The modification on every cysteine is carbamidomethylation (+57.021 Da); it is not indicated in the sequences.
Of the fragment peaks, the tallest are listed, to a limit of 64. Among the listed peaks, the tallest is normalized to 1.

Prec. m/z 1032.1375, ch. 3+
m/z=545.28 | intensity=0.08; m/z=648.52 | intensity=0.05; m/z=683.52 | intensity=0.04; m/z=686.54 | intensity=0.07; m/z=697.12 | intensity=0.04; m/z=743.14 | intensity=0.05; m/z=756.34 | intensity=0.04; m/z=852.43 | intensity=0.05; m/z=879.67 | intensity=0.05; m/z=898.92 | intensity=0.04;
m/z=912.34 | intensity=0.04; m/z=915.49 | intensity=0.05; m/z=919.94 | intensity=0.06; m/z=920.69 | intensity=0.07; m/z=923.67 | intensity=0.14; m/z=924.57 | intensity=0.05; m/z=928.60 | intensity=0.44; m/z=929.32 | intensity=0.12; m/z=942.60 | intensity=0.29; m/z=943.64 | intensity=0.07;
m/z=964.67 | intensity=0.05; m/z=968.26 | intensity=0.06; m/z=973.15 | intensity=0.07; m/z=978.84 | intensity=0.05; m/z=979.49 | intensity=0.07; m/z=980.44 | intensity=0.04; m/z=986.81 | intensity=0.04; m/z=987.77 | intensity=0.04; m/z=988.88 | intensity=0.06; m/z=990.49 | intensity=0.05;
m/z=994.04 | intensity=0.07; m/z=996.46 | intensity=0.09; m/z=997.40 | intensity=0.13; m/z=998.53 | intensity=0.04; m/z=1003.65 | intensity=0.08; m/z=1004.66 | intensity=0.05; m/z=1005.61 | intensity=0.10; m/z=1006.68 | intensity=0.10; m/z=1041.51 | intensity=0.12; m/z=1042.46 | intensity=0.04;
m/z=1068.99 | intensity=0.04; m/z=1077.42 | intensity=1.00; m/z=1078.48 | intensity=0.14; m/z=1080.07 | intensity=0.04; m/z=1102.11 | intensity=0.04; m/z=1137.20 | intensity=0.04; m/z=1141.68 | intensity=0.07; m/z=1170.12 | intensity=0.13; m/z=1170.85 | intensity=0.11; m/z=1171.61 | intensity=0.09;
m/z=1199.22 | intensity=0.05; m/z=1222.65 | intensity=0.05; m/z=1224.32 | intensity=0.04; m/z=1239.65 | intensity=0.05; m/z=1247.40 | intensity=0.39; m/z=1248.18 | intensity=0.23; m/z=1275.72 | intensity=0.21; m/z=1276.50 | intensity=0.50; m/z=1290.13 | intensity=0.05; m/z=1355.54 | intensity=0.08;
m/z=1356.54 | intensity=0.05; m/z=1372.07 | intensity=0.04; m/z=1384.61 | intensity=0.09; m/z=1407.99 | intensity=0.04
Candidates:
  DPDGCGPGWVPTPGGCLGFFSRELSWSR | probable
Chemical formula: C137H196N38O41S2
Theoretical neutral mass: 3093.3862 Da
Precursor error: +1.5 ppm
Share of listed intensity explained: 47%
Measured neutral mass: 3093.391 Da
Fragment assignments:
648.52: y5
928.60: y16²⁺
1077.42: y19²⁺
1170.12: y20²⁺
1247.40: y22²⁺
1275.72: y23²⁺
1355.54: y24²⁺
1384.61: y25²⁺
545.28: b5
756.34: b8
942.60: b9
1041.51: b10
1239.65: b12
964.67: b19²⁺
1224.32: b23²⁺
943.64: b9 isotope
1042.46: b10 isotope

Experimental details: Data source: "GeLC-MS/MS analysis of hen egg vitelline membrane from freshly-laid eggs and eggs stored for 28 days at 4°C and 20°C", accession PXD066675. The sample originates from Gallus gallus. The study asks how the proteome of the hen egg vitelline membrane changes during 28 days of egg storage at 4 °C and at 20 °C. Membranes from freshly laid eggs and from stored eggs were pooled (six pools of four eggs per condition) and analysed by label-free GeLC-MS/MS in technical triplicate. Experimental condition: strain: Lohmann Tradition laying hens; material: egg vitelline membrane; time: 28 days storage; treatment: storage at 20 °C. The peptides result from digestion with trypsin. Tandem mass spectra were obtained on LTQ Orbitrap Velos. Expect fragment mass errors of up to 0.5 m/z.